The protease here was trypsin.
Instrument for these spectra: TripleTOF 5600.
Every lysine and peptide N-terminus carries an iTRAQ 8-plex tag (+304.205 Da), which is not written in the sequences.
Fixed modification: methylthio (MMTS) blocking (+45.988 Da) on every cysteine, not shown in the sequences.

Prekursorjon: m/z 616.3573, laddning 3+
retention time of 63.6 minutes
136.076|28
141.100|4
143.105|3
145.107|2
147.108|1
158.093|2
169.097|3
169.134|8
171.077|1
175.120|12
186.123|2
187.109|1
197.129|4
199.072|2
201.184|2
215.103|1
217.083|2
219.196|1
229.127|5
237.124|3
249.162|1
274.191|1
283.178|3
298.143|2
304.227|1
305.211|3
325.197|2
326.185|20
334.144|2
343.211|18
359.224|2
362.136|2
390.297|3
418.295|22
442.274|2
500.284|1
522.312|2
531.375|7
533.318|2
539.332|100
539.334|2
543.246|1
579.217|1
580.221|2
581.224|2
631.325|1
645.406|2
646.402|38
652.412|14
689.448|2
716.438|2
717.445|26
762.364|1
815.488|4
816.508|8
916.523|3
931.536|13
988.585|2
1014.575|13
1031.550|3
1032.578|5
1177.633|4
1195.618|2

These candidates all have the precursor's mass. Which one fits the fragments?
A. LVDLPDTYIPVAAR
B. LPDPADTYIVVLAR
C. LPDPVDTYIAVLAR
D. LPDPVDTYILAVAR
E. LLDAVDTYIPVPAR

E (LLDAVDTYIPVPAR). For the b and y ions, the match counts are 2 for A, 2 for B, 2 for C, 2 for D and 15 for E.

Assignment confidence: 0.99
Annotated peaks:
- 136.076: imm. Y
- 158.093: y_1-NH3
- 169.097: int PA
- 169.134: int PV-CO
- 175.120: y_1
- 187.109: int VD-CO
- 197.129: int PV
- 199.072: int DT-H2O
- 215.103: int VD
- 217.083: int DT
- 229.127: y_2-NH3
- 305.211: intact tag
- 325.197: y_3-H2O
- 326.185: y_3-NH3
- 343.211: y_3
- 390.297: a_1
- 418.295: b_1
- 442.274: y_4
- 522.312: y_5-NH3
- 531.375: b_2
- 539.332: y_5
- 646.402: b_3
- 652.412: y_6
- 689.448: a_4
- 717.445: b_4
- 815.488: y_7
- 816.508: b_5
- 916.523: y_8
- 931.536: b_6
- 1014.575: b_7-H2O
- 1031.550: y_9
- 1032.578: b_7
- 1177.633: b_8-H2O